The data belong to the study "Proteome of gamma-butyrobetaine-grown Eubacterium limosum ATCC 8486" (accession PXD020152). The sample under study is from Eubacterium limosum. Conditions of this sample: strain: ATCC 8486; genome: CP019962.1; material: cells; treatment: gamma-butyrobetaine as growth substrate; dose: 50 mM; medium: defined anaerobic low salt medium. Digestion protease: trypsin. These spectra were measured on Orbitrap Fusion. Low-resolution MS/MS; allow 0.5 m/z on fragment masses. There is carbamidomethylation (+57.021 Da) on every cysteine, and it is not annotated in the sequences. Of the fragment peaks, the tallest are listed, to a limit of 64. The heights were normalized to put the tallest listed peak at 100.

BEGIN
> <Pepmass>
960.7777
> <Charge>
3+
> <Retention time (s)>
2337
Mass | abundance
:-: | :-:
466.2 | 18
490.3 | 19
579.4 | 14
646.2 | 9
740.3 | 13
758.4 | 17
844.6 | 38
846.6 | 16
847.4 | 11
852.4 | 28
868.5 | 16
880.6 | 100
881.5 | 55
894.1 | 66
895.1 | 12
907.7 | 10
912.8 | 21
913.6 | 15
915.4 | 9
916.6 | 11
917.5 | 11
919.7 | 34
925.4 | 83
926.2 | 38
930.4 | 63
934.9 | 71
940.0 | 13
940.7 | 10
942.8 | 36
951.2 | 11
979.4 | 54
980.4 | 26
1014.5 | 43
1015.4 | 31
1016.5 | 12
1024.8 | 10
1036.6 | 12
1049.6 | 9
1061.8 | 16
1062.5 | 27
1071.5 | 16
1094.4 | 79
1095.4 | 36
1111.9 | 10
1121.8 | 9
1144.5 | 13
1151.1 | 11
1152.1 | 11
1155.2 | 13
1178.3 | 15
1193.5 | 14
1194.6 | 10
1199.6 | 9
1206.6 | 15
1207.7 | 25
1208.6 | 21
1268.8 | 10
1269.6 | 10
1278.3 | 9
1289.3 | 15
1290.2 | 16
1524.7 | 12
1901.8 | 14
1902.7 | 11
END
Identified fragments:
y3 466.2
y4 579.4
y8 979.4
y8^2+ 490.3
y9 1094.4
y10 1193.5
y14^2+ 868.5
y17^2+ 1061.8
y18^2+ 1111.9
y19^2+ 1155.2
y21^2+ 1268.8
b8 758.4
b14 1524.7
b15^2+ 844.6
b16^2+ 894.1
b17 1901.8
b8-H2O 740.3
y8 M+1 980.4
y9 M+1 1095.4
y10 M+1 1194.6
b17 M+1 1902.7
Proposed peptide: SGSLNLSVSNWYTDYVDPDGMIYQR 0.90
Mods: none | Chemical formula: C127H186N32O43S | Precursor mass error: +1.4 ppm | Backbone bonds with an ion: 11 of 24 | Observed mass: 2879.311 Da